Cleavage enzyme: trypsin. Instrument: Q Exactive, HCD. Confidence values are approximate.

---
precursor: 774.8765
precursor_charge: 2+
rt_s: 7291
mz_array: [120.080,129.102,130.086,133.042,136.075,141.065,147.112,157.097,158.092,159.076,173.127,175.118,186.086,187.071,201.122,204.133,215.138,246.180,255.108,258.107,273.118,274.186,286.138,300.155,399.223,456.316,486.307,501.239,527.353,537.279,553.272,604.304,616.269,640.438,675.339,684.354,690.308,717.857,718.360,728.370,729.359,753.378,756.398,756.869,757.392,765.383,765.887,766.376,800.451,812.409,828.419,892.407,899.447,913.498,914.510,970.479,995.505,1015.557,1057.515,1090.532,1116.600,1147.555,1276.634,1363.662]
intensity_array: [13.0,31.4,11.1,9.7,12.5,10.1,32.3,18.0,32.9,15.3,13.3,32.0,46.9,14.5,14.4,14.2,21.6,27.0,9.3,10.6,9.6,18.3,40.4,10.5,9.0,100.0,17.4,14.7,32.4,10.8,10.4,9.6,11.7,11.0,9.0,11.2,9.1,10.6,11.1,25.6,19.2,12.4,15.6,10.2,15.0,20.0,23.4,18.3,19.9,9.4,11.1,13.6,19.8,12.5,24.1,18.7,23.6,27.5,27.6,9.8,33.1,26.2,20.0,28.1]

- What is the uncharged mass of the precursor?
  Result 1547.738 Da; calc: (m/z − 1.00728) × 2.

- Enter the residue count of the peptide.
  14 residues long.

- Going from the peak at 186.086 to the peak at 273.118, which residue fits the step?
  A gap of 87.032 fits serine (S), residue mass 87.032.

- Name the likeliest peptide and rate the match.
  NASC[+57.0215]TTNC[+57.0215]LAPIVK
Reliability: 99%

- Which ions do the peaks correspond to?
  147.112: y1 | 246.180: y2 | 456.316: y4 | 527.353: y5 | 640.438: y6 | 914.510: y8 | 1015.557: y9 | 1116.600: y10 | 1276.634: y11 | 1363.662: y12 | 717.857: y13^2+ | 186.086: b2 | 273.118: b3 | 129.102: y1-H2O | 130.086: y1-NH3 | 255.108: b3-H2O | 158.092: a2 | 141.065: internal AS-H2O | 159.076: internal AS | 133.042: imm(C(cam)) | 718.360: y13^2+ iso1